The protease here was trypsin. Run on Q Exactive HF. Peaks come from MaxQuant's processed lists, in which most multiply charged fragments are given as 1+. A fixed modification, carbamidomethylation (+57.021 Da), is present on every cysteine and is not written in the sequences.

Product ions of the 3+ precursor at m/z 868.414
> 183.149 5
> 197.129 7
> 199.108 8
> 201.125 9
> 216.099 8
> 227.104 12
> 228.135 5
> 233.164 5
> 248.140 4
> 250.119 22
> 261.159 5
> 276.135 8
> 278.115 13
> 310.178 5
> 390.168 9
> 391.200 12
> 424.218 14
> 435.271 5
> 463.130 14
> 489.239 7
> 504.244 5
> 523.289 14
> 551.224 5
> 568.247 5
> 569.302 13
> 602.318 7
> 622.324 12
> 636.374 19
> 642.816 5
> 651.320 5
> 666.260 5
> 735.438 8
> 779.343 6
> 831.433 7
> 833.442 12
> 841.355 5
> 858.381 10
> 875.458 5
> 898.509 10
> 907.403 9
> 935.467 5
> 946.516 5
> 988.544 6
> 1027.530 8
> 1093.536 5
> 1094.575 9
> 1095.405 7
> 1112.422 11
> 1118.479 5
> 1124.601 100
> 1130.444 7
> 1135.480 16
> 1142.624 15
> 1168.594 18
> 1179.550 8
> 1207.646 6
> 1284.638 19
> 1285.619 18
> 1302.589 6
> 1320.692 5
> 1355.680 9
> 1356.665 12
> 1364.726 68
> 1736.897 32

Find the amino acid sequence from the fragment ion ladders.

Precursor neutral mass is 2602.220 Da (m/z 868.414, charge state 3+).

From a start of water plus a proton (19.018), the y ions read from the C-terminal end:
y2 310.178: +291.160 = possibly K + Y
y3 424.218: +114.040 = N
y4 523.289: +99.071 = V
y5 636.374: +113.085 = L/I
y6 735.438: +99.064 = V
y7 898.509: +163.071 = Y
y9 1124.601: +226.092 = possibly E + P
y10 1284.638: +160.037 = C(+57.02)
y11 1355.680: +71.042 = A
MH+ - last y ion: 1247.55 = unidentified residues

The b series goes from the N-terminus, and its starting value is a proton (1.007):
b2 278.115: +277.108 = possibly N + Y
b3 391.200: +113.085 = L/I
b4 551.224: +160.024 = C(+57.02)
b5 666.260: +115.036 = D
b6 779.343: +113.083 = L/I
b7 907.403: +128.060 = Q
b9 1135.480: +228.077 = possibly M + P, or N + N

The complement of y 1355.680 lies 113.07 from b 1135.480: L/I

These steps get as far as [277.108 Da]LCDLQ[228.077 Da]LAC[226.092 Da]YVLVN[291.160 Da], leaving the gaps open. Mass does not tell L from I, so L stands for either.

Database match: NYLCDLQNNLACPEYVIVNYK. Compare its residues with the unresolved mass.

277.108 = NY (calculated 277.106)
228.077 = NN (calculated 228.086)
226.092 = PE (calculated 226.095)
291.160 = YK (calculated 291.158)
Whole peptide: calculated 2602.220 Da, measured 2602.220.

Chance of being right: 0.99
Identified fragments: 310.178 is y(2) | 424.218 is y(3) | 523.289 is y(4) | 636.374 is y(5) | 735.438 is y(6) | 898.509 is y(7) | 1124.601 is y(9) | 1284.638 is y(10) | 642.816 is y(10)^2 | 1355.680 is y(11) | 278.115 is b(2) | 391.200 is b(3) | 551.224 is b(4) | 666.260 is b(5) | 779.343 is b(6) | 907.403 is b(7) | 1135.480 is b(9) | 1118.479 is b(9)-17 | 1302.589 is b(11)-17 | 250.119 is a(2) | 199.108 is PE-28 internal | 227.104 is PE internal | 228.135 is NL internal | 390.168 is PEY internal | 489.239 is PEYV internal | 602.318 is PEYVI internal